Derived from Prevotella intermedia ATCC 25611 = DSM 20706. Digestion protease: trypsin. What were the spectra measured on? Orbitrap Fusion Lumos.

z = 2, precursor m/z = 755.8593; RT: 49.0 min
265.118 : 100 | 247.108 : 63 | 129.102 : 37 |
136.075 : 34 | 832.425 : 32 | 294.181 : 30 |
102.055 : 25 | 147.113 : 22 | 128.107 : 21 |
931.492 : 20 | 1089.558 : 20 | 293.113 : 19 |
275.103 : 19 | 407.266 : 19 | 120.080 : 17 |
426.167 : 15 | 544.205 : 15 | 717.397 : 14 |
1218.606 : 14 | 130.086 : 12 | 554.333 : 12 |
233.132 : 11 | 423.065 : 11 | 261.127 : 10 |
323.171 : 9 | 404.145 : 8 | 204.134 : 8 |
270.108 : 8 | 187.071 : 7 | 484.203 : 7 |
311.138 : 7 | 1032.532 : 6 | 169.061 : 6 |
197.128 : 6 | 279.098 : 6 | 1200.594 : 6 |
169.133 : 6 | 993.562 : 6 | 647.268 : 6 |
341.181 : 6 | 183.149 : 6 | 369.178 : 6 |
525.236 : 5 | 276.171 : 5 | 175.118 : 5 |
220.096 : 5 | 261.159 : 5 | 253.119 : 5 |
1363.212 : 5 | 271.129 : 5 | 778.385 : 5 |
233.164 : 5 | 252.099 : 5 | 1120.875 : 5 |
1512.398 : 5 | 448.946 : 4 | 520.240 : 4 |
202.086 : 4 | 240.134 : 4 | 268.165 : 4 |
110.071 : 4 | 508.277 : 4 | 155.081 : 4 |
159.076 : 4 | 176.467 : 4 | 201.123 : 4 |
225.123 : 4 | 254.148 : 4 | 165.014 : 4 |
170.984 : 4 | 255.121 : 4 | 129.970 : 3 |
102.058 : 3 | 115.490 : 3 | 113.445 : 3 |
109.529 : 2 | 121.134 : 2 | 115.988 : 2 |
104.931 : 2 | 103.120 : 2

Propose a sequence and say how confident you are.
EYEGTVDYFLFK
Reliability: very high

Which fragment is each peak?
147.113 -> y1 +K, 294.181 -> y2 +F, 407.266 -> y3 +L, 554.333 -> y4 +F, 717.397 -> y5 +Y, 832.425 -> y6 +D, 931.492 -> y7 +V, 1032.532 -> y8 +T, 1089.558 -> y9 +G, 1218.606 -> y10 +E, 293.113 -> b2 +EY, 129.102 -> y1-H2O, 130.086 -> y1-NH3, 276.171 -> y2-H2O, 1200.594 -> y10-H2O, 275.103 -> b2-H2O, 404.145 -> b3-H2O, 102.055 -> a1, 265.118 -> a2, 159.076 -> internal GT, 169.061 -> internal EG-H2O, 187.071 -> internal EG, 201.123 -> internal TV, 233.164 -> internal FL-CO, 261.159 -> internal FL, 279.098 -> internal DY, 311.138 -> internal YF, 426.167 -> internal DYF, 525.236 -> internal VDYF, 120.080 -> imm. F, 136.075 -> imm. Y

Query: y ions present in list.
y1, y2, y3, y4, y5, y6, y7, y8, y9 and y10.

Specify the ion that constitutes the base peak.
The ion at m/z 265.118 is a2, corresponding to the first 2 residues (EY), charge 1+, minus CO.

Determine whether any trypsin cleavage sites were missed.
It has none.

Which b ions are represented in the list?
b2.